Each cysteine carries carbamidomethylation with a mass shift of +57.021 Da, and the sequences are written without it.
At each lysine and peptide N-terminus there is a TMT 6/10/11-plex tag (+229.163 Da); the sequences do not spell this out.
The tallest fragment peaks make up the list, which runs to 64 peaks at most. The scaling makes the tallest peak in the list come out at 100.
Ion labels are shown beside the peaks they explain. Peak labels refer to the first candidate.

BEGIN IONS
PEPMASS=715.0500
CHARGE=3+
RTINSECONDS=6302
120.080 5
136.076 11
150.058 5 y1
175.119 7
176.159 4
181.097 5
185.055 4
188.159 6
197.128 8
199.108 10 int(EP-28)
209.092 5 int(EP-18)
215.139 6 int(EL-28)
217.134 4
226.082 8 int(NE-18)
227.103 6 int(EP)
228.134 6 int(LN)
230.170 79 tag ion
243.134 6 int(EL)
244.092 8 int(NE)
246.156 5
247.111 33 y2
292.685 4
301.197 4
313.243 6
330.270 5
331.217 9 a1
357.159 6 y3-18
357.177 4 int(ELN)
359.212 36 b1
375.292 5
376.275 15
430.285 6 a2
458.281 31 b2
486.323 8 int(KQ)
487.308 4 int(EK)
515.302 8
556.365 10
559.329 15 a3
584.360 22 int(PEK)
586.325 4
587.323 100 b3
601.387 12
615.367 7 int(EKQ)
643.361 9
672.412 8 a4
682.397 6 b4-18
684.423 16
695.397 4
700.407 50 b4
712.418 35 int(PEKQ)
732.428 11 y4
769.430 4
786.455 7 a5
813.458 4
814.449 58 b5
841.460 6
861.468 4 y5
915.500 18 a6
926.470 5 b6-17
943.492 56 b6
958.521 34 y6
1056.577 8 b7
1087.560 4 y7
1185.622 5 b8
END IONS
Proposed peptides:
1) EVELNELEPEKQPM, 99%
Formula: C88[13C]8H157N19[15N]2O31S
Theoretical neutral mass: 2142.1284 Da
Bond coverage: 12 of 13
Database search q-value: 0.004
Species: Homo sapiens
Residues whose order the peaks leave open: K11-Q12

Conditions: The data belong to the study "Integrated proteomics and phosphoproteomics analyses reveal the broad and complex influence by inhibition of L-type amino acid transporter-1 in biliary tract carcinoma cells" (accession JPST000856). The sample originates from Homo sapiens. Sample conditions: strain: KKU-213; material: biliary tract cancer cells; extract: whole proteome. Enzymatic digestion was performed using trypsin. Mass spectrometer used: Q Exactive.